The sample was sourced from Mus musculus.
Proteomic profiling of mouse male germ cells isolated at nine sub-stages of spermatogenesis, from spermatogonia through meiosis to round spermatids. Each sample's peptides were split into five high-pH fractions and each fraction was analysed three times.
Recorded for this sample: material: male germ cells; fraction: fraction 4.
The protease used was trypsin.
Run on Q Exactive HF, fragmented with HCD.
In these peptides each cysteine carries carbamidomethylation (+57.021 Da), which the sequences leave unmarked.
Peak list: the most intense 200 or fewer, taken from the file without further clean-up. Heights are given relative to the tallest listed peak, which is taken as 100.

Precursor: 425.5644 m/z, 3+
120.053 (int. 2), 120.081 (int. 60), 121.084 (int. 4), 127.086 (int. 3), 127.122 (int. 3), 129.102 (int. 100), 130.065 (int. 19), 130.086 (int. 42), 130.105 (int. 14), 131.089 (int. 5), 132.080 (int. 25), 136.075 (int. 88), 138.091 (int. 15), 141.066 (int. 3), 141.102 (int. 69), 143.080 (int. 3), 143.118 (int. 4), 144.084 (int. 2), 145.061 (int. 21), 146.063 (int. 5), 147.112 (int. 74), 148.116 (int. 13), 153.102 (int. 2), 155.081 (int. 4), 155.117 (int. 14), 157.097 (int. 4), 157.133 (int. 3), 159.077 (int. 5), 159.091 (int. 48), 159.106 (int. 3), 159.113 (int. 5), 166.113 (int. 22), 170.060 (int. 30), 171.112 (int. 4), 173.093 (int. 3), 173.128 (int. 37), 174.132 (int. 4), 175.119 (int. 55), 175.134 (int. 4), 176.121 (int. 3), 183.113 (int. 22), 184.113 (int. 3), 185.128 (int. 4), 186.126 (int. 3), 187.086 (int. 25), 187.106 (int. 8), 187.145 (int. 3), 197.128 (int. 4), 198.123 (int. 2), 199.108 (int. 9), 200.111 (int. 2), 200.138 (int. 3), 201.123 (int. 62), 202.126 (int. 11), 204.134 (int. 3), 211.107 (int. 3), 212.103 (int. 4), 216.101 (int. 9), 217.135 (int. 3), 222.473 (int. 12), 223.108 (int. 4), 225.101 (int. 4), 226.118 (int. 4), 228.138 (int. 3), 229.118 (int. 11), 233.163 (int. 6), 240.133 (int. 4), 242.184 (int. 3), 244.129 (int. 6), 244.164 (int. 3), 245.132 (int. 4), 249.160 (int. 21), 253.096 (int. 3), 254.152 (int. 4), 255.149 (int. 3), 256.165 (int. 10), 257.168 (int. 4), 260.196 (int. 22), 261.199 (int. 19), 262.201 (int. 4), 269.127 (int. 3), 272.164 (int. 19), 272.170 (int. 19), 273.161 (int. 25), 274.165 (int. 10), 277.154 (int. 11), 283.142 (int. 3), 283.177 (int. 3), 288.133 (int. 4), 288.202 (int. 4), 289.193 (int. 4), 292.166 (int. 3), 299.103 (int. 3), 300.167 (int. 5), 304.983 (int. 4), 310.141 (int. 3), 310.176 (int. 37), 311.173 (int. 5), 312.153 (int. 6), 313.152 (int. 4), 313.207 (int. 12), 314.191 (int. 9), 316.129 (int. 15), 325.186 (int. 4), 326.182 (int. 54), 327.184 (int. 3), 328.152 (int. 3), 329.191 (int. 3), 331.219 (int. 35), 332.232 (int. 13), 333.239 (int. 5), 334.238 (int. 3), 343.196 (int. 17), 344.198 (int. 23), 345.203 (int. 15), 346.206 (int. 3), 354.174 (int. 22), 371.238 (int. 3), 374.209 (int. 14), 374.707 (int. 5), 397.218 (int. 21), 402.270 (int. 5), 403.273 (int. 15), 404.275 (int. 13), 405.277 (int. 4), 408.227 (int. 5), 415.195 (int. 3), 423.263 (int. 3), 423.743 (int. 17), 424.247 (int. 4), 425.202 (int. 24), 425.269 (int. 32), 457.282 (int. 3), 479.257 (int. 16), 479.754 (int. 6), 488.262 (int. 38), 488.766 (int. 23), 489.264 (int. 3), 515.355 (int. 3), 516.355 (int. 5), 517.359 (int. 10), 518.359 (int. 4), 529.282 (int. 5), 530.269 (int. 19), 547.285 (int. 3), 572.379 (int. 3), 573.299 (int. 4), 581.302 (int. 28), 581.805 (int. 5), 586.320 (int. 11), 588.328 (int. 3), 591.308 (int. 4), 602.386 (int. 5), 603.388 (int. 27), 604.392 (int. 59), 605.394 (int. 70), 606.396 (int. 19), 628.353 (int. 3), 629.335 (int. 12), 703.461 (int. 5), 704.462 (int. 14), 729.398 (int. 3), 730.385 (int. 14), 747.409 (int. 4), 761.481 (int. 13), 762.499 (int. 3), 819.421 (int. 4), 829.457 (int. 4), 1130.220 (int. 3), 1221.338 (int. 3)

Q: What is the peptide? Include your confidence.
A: LWEVTVTDRR
Certainty: high

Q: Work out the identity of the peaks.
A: 175.119 y1; 159.091 imm W; 488.262 y8^2+; 331.219 y2; 581.302 y9^2+; 488.766 y8^2+ 13C; 166.113 y2^2+; 530.269 y4-17; 423.743 y7^2+; 479.257 y8-18^2+; 374.209 y6^2+; 730.385 y6-17; 629.335 b5; 313.207 y2-18; 314.191 y2-17; 581.805 y9^2+ 13C; 300.167 b2; 374.707 y6^2+ 13C; 529.282 y4-18; 747.409 y6; 424.247 y7^2+ 13C; 729.398 y6-18; 489.264 y8^2+ 13C2; 176.121 y1 13C; 628.353 y5-18

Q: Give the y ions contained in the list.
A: y1, y2, y6, y7, y8 and y9.